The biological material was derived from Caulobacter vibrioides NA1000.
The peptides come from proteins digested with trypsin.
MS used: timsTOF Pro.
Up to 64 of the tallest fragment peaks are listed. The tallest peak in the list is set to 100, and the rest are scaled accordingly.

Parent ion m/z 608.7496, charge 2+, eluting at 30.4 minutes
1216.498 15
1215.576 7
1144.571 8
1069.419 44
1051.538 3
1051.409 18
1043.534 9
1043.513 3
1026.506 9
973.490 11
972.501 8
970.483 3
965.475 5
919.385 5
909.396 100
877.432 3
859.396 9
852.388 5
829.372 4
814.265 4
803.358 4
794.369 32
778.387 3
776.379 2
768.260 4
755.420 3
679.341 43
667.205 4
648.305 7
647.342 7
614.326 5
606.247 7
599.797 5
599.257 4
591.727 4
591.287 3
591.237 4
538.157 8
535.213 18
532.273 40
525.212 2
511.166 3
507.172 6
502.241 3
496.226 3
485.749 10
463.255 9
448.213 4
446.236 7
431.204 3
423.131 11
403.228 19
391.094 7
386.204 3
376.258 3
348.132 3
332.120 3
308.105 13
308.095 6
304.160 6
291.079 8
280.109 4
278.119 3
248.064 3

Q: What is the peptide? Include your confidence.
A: FC(+57.02)DDFEVER (near certain)

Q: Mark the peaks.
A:
y2 +ER: 304.16
y3 +V: 403.23
y4 +E: 532.27
y5 +F: 679.34
y6 +D: 794.37
y7 +D: 909.40
y8 +C(+57.02): 1069.42
y8++: 535.21
b2 +FC(+57.02): 308.11
b3 +D: 423.13
b4 +D: 538.16
b6 +FE: 814.27
y3-NH3: 386.20
y8-H2O: 1051.41
a2: 280.11
int DDFE: 507.17

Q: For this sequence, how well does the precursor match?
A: Theory gives m/z 608.7506; the error is then -1.6 ppm.

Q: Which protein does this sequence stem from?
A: SapC surface layer protein (CCNA_00215, A0A0H3C4Q7), residues 156 to 164.

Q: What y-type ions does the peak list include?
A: y2, y3, y4, y5, y6, y7 and y8.